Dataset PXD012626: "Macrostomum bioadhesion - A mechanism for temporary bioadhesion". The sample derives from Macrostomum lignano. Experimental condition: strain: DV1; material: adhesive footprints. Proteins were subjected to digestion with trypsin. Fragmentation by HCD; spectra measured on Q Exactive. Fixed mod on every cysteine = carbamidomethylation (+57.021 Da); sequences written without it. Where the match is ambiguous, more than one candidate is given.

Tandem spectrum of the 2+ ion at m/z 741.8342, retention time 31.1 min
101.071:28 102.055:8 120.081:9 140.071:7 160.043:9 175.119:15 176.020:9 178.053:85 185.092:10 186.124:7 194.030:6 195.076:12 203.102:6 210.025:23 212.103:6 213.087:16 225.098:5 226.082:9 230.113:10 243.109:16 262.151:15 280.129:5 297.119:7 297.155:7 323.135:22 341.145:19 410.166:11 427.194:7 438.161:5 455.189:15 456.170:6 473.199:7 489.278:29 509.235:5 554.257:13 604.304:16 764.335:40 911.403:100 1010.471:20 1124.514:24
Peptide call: ETQNVFCDNLSR - very high
Formula: C60H95N19O23S; Calculated monoisotopic mass: 1481.6569 Da; Precursor error: -2.1 ppm; Explained intensity: 62%; Backbone bonds with an ion: 8 of 11; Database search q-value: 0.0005; Stretches of unproven order: E1-Q3, N9-L10
Ions assigned: y1 (175.119) | y2 (262.151) | y4 (489.278) | y5 (604.304) | y6 (764.335) | y7 (911.403) | y8 (1010.471) | y9 (1124.514) | b4 (473.199) | b2-H2O (213.087) | b3-H2O (341.145) | b4-H2O (455.189) | b4-NH3 (456.170) | b5-H2O (554.257) | a1 (102.055) | a2 (203.102) | internal TQ-H2O (212.103) | internal TQ (230.113) | internal QN (243.109) | imm Q (101.071) | imm F (120.081)